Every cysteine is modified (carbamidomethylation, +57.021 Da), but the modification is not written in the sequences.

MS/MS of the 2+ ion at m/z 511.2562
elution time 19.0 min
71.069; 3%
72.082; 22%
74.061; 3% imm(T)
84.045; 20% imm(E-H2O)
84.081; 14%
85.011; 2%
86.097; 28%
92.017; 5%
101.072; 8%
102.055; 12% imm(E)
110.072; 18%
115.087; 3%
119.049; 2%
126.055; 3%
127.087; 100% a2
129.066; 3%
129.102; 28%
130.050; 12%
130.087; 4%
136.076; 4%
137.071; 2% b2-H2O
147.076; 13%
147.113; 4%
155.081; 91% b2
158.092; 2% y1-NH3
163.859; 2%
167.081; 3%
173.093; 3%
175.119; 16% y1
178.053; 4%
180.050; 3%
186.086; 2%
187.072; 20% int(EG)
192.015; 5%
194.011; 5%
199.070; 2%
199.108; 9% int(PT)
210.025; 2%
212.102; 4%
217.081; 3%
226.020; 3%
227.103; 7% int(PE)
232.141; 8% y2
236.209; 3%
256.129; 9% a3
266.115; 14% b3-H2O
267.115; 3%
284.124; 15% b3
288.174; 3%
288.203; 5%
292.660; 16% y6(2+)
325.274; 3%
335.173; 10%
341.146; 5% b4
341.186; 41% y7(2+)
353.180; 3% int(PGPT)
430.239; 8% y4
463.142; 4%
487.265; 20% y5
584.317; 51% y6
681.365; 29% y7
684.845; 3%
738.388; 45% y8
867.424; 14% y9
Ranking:
- GPEGPPGPTGR (99%)
PTMs: none | Chemical formula: C43H68N14O15 | Calculated monoisotopic mass: 1020.4989 Da | Precursor error: -1.0 ppm | Intensity explained: 69% | Bonds covered: 8 of 10 | Protein: Collagen alpha-1(VII) chain (COL7A1, Q02388)

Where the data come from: In terms of species, the sample is from Homo sapiens. Experimental condition: health: Merkel cell carcinoma; material: extracellular vesicles (exosomes) from cell culture; strain: MCC13. The protein sample was treated with trypsin for digestion. For these spectra the fragmentation method was HCD.